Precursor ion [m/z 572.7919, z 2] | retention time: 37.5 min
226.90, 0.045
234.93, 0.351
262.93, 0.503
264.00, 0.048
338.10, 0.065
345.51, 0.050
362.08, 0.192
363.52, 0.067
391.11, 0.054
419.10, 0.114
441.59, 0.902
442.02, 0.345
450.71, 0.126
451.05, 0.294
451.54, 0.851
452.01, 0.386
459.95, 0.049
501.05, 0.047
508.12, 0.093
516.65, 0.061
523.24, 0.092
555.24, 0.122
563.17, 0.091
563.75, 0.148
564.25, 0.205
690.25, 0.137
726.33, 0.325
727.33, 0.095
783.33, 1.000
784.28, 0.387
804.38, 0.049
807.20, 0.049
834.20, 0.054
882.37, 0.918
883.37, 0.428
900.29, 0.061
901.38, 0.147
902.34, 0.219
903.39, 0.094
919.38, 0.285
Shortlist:
#1 VYVGPQYYR | 99%
Modified residues: none; Mass error: -1.8 ppm; Explained intensity: 60%; Backbone bonds with an ion: 6 of 8; Precursor neutral mass: 1143.569 Da
Peak identities: 234.93: a_2, 262.93: b_2, 338.10: y_2, 362.08: b_3, 363.52: y_5^2, 391.11: a_4, 419.10: b_4, 441.59: y_7^2, 501.05: y_3, 523.24: y_8^2, 563.75: precursor-H2O^2, 726.33: y_5, 727.33: y_5 isotope, 783.33: y_6, 784.28: y_6 isotope, 807.20: b_7, 882.37: y_7, 883.37: y_7 isotope

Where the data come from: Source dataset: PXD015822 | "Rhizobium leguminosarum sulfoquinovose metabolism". The sample derives from Rhizobium cf. leguminosarum. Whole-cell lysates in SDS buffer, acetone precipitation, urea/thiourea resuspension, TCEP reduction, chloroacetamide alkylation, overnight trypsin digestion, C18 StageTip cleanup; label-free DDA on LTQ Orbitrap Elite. Experimental condition: material: whole cell lysate; treatment: sulfoquinovose. Cleaved with trypsin. Spectra from LTQ Orbitrap Elite, fragmentation method CID. Fragment tolerance: 0.5 m/z.